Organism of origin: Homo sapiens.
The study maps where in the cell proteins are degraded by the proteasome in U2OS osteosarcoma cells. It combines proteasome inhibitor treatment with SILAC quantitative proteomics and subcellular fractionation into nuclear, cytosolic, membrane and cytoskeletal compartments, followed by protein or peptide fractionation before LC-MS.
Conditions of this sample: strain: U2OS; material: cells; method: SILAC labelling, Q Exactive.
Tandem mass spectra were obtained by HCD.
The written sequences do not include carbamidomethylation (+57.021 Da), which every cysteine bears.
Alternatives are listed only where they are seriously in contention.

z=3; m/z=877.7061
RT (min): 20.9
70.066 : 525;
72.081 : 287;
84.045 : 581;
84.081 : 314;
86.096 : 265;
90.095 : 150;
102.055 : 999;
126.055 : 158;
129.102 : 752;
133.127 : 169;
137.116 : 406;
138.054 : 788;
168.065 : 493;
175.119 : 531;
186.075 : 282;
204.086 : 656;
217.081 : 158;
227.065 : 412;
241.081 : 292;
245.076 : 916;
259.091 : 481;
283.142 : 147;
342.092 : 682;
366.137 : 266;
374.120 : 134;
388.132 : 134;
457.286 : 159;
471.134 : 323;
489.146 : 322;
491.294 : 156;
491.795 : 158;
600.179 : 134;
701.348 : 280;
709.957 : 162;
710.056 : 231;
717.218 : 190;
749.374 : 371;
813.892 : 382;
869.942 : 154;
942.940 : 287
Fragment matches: 175.119 = y1, 457.286 = y4, 491.294 = y9 2+, 749.374 = y13 2+, 813.892 = y14 2+, 942.940 = y16 2+, 245.076 = b2, 489.146 = b4, 227.065 = b2-H2O, 342.092 = b3-H2O, 471.134 = b4-H2O, 600.179 = b5-H2O, 102.055 = a1, 217.081 = a2, 241.081 = int(EE-H2O), 259.091 = int(EE), 374.120 = int(DEE), 388.132 = int(EEE), 70.066 = immonium P, 72.081 = immonium V, 84.045 = immonium E-H2O, 84.081 = immonium K-NH3, 491.795 = y9 2+ M+1
Possible peptides: {"EDDEEEEEEEEEEPVKEAPGKR": 0.90}
Modified residues: none
Precursor mass error: -1.0 ppm
Share of listed intensity explained: 61%
Bonds covered: 8 of 21
Organism: Homo sapiens
Precursor neutral mass: 2630.096 Da